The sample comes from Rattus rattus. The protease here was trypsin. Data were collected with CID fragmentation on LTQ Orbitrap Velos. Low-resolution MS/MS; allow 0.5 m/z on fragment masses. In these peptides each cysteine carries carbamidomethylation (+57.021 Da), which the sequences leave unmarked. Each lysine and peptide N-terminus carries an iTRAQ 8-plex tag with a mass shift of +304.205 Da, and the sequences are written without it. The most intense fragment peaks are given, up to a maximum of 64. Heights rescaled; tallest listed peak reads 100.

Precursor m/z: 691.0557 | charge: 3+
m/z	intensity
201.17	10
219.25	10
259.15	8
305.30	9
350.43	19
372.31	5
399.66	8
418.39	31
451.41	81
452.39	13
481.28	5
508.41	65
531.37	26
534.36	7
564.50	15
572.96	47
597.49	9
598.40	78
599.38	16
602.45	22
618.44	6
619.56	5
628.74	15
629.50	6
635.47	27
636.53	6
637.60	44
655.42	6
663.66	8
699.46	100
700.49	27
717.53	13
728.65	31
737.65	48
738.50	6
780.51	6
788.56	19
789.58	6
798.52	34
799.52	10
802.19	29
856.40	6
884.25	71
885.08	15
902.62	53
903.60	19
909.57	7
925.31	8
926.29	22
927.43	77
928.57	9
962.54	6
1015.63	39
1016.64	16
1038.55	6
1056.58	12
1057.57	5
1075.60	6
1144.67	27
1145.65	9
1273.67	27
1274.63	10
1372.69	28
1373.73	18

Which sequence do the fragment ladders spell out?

With a charge of 3+, the precursor at m/z 691.0557 amounts to 2070.145 Da as a neutral molecule.

y ions: C-terminus first, starting mass water plus a proton (19.018):
y1 451.41: +432.39 = K(+304.21)
y2 598.40: +146.99 = tentatively F, or M(+15.99)
y3 699.46: +101.06 = T
y4 798.52: +99.06 = V
y5 927.43: +128.91 = E
y6 1056.58: +129.15 = E
Beyond the last y ion, up to the whole peptide (MH+): 1014.57 = an unassigned stretch

From a start of one proton (1.007), the b ions read from the N-terminal end:
b1 418.39: +417.38 = L/I with the terminal +304.21
b2 531.37: +112.98 = L/I
b3 602.45: +71.08 = A
b4 717.53: +115.08 = D
b5 788.56: +71.03 = A
b6 902.62: +114.06 = N
b7 1015.63: +113.01 = L/I
b8 1144.67: +129.04 = E
b9 1273.67: +129.00 = E
b10 1372.69: +99.02 = V
Interval from the last b ion to the full peptide (MH+ less H2O): 680.45 = an unassigned stretch

These steps get as far as LLADANLEEVT<146.99>K, leaving the gaps open. L = Leu or Ile.

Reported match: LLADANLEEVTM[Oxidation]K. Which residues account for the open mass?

146.99 Da is M[Oxidation], whose residues add up to 147.035.
Whole peptide: calculated 2070.149 Da, measured 2070.145.

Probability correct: 0.99
Fragment assignments:
y3++ 350.43
y4++ 399.66
b1 418.39
y1 451.41
y1 isotope 452.39
b7++ 508.41
b2 531.37
b8++ 572.96
y2 598.40
y2 isotope 599.38
b3 602.45
b9++ 637.60
y3 699.46
y3 isotope 700.49
b4 717.53
b11-H2O++ 728.65
b11++ 737.65
y4-H2O 780.51
b5 788.56
b5 isotope 789.58
y4 798.52
y4 isotope 799.52
b12-H2O++ 802.19
b6 902.62
b6 isotope 903.60
y5-H2O 909.57
y5 927.43
y5 isotope 928.57
b7 1015.63
b7 isotope 1016.64
y6-H2O 1038.55
y6 1056.58
y6 isotope 1057.57
b8 1144.67
b8 isotope 1145.65
b9 1273.67
b9 isotope 1274.63
b10 1372.69
b10 isotope 1373.73